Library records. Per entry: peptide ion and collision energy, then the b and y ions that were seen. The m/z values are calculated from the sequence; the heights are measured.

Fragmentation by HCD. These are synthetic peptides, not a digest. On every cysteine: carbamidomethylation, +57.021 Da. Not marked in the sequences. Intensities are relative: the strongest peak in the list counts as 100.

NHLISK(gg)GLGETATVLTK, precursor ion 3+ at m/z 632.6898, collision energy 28
• 147.113; 18 [y1]
• 248.160; 22 [y2]
• 252.109; 63 [b2]
• 361.245; 21 [y3]
• 365.193; 37 [b3]
• 460.313; 8 [y4]
• 478.277; 40 [b4]
• 489.280; 17 [b8²⁺]
• 561.361; 11 [y5]
• 565.309; 12 [b5]
• 632.836; 52 [b11²⁺]
• 709.896; 18 [y13²⁺]
• 733.445; 49 [y7]
• 766.438; 16 [y14²⁺]
• 807.447; 9 [b6]
• 822.980; 18 [y15²⁺]
• 862.488; 29 [y8]
• 864.469; 14 [b7]
• 919.509; 100 [y9]
• 1032.594; 19 [y10]
• 1089.615; 28 [y11]

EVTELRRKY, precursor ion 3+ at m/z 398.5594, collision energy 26
• 368.235; 13 [y5²⁺]
• 432.756; 21 [y6²⁺]
• 483.280; 100 [y7²⁺]
• 506.799; 5 [b8²⁺]
• 532.814; 6 [y8²⁺]

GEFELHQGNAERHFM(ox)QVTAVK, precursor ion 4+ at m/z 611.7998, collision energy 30
• 147.113; 14 [y1]
• 187.071; 23 [b2]
• 246.181; 6 [y2]
• 317.218; 3 [y3]
• 334.140; 4 [b3]
• 418.266; 4 [y4]
• 470.252; 2 [y8²⁺]
• 517.334; 1 [y5]
• 577.958; 3 [y15³⁺]
• 616.832; 2 [y10²⁺]
• 623.644; 32 [y16³⁺]
• 643.288; 2 [b16³⁺]
• 645.393; 2 [y6]
• 661.339; 24 [y17³⁺]
• 681.353; 3 [y11²⁺]
• 704.353; 25 [y18³⁺]
• 716.872; 4 [y12²⁺]
• 733.673; 2 [b19³⁺]
• 753.376; 100 [y19³⁺]
• 773.893; 3 [y13²⁺]
• 802.404; 17 [y14²⁺]
• 866.433; 16 [y15²⁺]
• 934.963; 5 [y16²⁺]
• 991.505; 4 [y17²⁺]

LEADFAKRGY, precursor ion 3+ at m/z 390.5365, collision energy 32
• 182.081; 8 [y1]
• 239.103; 2 [y2]
• 243.134; 8 [b2]
• 297.672; 8 [y5²⁺]
• 371.206; 46 [y6²⁺]
• 395.204; 22 [y3]
• 428.719; 27 [y7²⁺]
• 464.238; 27 [y8²⁺]
• 523.299; 58 [y4]
• 528.759; 13 [y9²⁺]
• 594.336; 100 [y5]
• 741.404; 46 [y6]
• 856.431; 35 [y7]
• 927.468; 4 [y8]

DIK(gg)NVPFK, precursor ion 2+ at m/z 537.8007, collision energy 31
• 147.113; 30 [y1]
• 229.118; 9 [b2]
• 294.181; 11 [y2]
• 391.234; 78 [y3]
• 423.745; 16 [y6²⁺]
• 471.256; 13 [b3]
• 480.287; 23 [y7²⁺]
• 490.302; 12 [y4]
• 585.299; 3 [b4]
• 604.345; 30 [y5]
• 684.367; 8 [b5]
• 846.483; 100 [y6]
• 959.567; 8 [y7]

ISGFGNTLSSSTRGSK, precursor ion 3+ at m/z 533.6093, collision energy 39
• 147.113; 25 [y1]
• 201.123; 22 [b2]
• 234.145; 7 [y2]
• 258.145; 5 [b3]
• 291.166; 5 [y3]
• 405.213; 7 [b4]
• 447.267; 3 [y4]
• 461.751; 3 [y9²⁺]
• 512.275; 5 [y10²⁺]
• 548.315; 6 [y5]
• 569.297; 5 [y11²⁺]
• 576.278; 3 [b6]
• 597.807; 17 [y12²⁺]
• 635.347; 16 [y6]
• 671.341; 7 [y13²⁺]
• 677.325; 3 [b7]
• 699.852; 7 [y14²⁺]
• 722.379; 37 [y7]
• 743.368; 12 [y15²⁺]
• 809.411; 100 [y8]
• 922.495; 39 [y9]
• 1023.543; 20 [y10]
• 1137.586; 6 [y11]
• 1194.607; 14 [y12]